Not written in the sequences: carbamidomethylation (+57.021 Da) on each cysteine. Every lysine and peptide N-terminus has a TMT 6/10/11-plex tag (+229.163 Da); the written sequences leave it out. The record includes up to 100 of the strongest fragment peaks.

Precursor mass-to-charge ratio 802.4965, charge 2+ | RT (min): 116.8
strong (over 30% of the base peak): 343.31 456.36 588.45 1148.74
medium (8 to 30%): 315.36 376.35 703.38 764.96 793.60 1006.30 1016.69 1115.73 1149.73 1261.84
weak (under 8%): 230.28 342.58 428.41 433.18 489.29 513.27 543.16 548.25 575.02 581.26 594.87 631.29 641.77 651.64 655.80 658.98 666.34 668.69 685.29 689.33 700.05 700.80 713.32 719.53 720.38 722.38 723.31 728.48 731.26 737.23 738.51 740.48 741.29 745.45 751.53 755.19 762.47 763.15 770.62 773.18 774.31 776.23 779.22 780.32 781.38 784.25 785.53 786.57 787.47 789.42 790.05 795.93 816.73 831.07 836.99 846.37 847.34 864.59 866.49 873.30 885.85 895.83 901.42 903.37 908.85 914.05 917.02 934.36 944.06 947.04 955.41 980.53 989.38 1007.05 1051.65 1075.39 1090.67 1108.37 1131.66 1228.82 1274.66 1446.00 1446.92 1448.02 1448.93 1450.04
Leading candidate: LLPGQYDVIK
Match confidence: 99%
Competing matches: nothing close
Modified residues: only the fixed ones
Molecular formula: C70[13C]8H128N14[15N]2O19
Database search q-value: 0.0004
Organism: Paratrimastix pyriformis
Observed mass: 1602.978 Da
Residues whose order the peaks leave open: G4-Q5
Identified fragments: 315.36 (a1) | 343.31 (b1) | 376.35 (y1) | 428.41 (a2) | 456.36 (b2) | 588.45 (y3) | 703.38 (y4) | 738.51 (b5) | 793.60 (precursor-18^2+) | 866.49 (y5) | 1016.69 (b7) | 1051.65 (y7) | 1115.73 (b8) | 1131.66 (y8-17) | 1148.74 (y8) | 1149.73 (y8 isotope) | 1228.82 (b9) | 1261.84 (y9)

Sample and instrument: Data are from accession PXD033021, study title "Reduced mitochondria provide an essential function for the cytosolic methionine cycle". Sample from Paratrimastix pyriformis. The proteins underwent trypsin digestion. The instrument was Orbitrap Fusion, and the fragmentation method was CID. Expect fragment mass errors of up to 0.5 m/z.